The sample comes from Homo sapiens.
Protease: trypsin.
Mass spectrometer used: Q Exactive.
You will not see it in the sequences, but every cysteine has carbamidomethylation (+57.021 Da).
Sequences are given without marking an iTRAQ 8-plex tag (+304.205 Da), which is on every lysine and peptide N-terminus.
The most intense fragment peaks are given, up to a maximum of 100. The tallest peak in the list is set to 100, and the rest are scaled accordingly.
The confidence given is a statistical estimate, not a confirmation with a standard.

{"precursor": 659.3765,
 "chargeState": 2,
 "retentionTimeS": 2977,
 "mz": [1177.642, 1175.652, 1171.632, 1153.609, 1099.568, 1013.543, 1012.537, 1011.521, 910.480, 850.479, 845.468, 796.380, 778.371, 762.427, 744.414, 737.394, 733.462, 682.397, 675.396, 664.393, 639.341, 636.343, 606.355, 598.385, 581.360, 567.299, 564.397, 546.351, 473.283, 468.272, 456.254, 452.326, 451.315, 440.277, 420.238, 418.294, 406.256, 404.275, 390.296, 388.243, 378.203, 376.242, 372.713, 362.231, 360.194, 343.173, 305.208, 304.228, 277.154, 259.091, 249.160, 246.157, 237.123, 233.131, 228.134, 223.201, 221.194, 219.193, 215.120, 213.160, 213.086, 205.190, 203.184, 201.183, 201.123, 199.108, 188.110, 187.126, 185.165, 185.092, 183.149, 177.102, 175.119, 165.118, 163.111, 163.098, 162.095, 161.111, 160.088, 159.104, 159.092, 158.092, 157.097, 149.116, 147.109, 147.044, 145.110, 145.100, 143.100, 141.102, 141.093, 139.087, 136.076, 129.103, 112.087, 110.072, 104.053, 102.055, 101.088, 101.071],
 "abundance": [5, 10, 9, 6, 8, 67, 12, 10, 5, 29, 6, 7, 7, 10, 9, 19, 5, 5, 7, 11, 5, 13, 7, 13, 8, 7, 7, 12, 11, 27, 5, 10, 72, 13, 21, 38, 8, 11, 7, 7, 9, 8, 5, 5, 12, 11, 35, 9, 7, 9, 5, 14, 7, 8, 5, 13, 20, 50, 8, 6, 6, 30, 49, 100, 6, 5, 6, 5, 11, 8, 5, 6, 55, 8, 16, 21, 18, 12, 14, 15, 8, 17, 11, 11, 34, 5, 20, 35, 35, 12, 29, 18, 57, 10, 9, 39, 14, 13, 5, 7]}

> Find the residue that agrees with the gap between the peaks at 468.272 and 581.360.
A residue mass of 113.084, that of leucine or isoleucine (L/I), matches the observed gap of 113.088.

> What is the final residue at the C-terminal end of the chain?
Arginine, i.e. R.

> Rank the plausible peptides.
  YLTYLNAR, almost certain

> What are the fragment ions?
112.09 [Imm-R-NH3] | 136.08 [Imm-Y] | 158.09 [y1-NH3] | 175.12 [y1] | 246.16 [y2] | 343.17 [y3-NH3] | 360.19 [y3] | 440.28 [a1] | 456.25 [y4-NH3] | 468.27 [b1] | 473.28 [y4] | 581.36 [b2] | 636.34 [y5] | 664.39 [b3-H2O] | 682.40 [b3] | 737.39 [y6] | 845.47 [b4] | 850.48 [y7]

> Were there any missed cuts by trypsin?
The peptide contains none.

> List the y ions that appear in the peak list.
y1, y2, y3, y4, y5, y6 and y7.